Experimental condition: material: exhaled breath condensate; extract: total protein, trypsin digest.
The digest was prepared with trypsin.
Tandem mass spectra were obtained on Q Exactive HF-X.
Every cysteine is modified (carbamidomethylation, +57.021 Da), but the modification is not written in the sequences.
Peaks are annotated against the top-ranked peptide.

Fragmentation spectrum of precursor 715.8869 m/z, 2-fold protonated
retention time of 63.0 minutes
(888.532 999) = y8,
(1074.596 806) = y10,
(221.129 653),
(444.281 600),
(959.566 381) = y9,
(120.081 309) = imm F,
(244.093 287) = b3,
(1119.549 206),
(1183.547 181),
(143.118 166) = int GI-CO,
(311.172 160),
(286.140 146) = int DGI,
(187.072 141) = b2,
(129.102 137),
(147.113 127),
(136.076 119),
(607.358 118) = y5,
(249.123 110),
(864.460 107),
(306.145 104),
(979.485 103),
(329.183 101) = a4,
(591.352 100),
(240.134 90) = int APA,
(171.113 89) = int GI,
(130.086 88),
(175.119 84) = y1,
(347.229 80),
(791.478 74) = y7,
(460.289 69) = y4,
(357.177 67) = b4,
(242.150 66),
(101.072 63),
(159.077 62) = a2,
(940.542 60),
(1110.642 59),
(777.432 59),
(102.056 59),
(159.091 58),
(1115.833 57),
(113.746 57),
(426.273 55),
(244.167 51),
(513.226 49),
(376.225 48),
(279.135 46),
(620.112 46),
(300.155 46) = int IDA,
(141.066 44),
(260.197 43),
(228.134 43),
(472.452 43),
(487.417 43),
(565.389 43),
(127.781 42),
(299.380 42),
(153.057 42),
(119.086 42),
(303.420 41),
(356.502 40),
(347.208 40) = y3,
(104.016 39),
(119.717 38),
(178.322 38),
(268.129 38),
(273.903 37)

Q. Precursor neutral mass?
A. 1429.759 Da, where the mass equals 2 times (m/z − 1.00728).

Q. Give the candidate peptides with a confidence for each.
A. ADGIDAPALFLTAR 0.99
Looks chimeric with: TFGM(ox)DSWFPSLK, 2+, precursor 716.33. Ions: y1 147.113, b2 249.123, y2 260.197, b3 306.145, y3 347.229, y4 444.281, y5 591.352, y6 777.432, y7 864.460, y8 979.485, y10 1183.547